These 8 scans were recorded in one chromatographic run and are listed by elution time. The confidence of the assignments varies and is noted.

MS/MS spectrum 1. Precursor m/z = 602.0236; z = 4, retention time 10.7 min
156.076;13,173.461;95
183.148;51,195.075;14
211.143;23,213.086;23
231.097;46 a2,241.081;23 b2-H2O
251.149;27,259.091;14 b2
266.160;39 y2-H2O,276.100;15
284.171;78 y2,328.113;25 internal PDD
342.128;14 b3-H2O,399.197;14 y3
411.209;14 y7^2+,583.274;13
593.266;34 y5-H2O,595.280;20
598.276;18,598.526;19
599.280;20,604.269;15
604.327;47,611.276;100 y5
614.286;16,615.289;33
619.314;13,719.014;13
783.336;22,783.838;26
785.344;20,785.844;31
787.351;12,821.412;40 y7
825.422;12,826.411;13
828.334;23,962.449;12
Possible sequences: {"EETEN[+0.9840]KDDKEDIHPLPDDHK": "90%"}
Formula: C100H153N27O42 | Neutral mass: 2404.065 Da

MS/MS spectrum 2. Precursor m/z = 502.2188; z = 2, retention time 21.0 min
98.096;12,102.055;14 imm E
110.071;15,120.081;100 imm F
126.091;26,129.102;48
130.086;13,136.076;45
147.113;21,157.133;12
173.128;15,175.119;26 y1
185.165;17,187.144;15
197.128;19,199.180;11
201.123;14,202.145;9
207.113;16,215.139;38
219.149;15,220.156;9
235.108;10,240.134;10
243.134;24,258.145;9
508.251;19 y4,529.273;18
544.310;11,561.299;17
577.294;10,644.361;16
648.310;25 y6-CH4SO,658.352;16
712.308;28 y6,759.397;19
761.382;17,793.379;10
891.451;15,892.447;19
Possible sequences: {"SGFGM[+15.9949]GFER": "65%"}
Neutral mass: 1002.423 Da

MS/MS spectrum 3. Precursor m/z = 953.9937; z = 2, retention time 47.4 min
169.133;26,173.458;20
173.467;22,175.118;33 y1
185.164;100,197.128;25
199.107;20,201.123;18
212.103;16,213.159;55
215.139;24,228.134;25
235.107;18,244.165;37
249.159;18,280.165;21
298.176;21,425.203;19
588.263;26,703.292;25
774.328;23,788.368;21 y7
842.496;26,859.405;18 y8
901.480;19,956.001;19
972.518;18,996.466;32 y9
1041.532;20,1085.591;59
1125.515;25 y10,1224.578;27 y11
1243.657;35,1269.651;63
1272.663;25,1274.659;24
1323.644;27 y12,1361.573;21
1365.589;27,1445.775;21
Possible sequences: {"LPTASIVVEHAAGEVC[+57.0215]PR picked at isotope +1": "85%"}
Formula: C82H136N24O26S | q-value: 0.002 | Neutral mass: 1905.973 Da (M+1 peak)

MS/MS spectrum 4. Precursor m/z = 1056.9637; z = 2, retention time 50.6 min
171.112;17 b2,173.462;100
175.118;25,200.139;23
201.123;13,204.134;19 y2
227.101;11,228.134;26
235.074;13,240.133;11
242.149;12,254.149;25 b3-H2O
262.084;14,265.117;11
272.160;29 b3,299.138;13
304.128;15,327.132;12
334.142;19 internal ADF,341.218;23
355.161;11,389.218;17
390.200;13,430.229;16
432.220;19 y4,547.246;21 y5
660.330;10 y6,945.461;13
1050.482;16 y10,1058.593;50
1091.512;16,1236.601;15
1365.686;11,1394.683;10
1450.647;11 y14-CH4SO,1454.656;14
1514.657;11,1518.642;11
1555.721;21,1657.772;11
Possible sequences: {"LGTYYTDTM[+15.9949]GADFLDNNGK picked at isotope +1": "90%"}
Formula: C91H134N22O34S | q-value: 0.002 | Neutral mass: 2111.913 Da (M+1 peak)

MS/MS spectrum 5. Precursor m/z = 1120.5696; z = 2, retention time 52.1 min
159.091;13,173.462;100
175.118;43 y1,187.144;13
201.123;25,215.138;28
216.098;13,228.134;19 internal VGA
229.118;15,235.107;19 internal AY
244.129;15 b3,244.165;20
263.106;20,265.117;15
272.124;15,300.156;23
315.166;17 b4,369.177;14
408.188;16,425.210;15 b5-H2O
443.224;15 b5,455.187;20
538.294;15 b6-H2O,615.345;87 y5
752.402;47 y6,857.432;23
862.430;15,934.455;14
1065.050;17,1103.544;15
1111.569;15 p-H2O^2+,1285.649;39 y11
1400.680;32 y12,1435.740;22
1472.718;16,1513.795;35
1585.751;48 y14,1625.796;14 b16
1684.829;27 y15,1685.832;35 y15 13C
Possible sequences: {"SVGAQLVNAN[+0.9840]GEAYIHPLETR": "99%"}
Formula: C97H154N28O33 | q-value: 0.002 | Neutral mass: 2239.125 Da

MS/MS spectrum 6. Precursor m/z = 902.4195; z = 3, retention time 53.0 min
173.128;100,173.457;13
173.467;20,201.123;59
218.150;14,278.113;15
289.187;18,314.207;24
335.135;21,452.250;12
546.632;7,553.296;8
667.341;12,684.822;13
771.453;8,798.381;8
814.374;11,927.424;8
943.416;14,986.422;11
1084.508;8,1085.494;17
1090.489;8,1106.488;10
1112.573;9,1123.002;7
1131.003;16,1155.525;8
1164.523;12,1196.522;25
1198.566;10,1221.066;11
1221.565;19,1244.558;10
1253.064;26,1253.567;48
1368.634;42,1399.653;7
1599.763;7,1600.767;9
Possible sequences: none found
Neutral mass: 2704.237 Da

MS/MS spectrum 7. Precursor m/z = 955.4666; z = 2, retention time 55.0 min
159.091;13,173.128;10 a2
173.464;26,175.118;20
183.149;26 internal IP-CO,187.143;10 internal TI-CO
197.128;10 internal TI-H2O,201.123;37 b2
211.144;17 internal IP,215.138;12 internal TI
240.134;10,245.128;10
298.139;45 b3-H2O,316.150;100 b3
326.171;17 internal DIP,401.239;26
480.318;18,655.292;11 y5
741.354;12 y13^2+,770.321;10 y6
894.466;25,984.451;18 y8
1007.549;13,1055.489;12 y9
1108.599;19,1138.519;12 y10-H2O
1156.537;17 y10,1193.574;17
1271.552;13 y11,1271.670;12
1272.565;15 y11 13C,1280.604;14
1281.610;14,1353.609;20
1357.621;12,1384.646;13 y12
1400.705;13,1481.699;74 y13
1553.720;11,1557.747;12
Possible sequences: {"LSDIPLDTATIDD[+14.0157]ESYK": "55%", "LSDIPLDTATIDDE[+14.0157]SYK": "35%"}
The site of the modification is ambiguous.
Neutral mass: 1908.919 Da

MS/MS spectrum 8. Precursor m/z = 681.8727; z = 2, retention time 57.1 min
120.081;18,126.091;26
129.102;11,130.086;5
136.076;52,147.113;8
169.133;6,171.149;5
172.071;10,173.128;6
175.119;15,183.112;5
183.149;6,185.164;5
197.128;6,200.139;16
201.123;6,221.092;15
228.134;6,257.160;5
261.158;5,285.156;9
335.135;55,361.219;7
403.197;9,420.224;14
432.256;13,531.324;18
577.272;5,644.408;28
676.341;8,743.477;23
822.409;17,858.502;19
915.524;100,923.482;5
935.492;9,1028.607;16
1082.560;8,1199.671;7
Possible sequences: unidentified
Neutral mass: 1361.731 Da

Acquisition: Digestion: trypsin. Tandem mass spectra were obtained on Orbitrap Fusion by means of HCD fragmentation.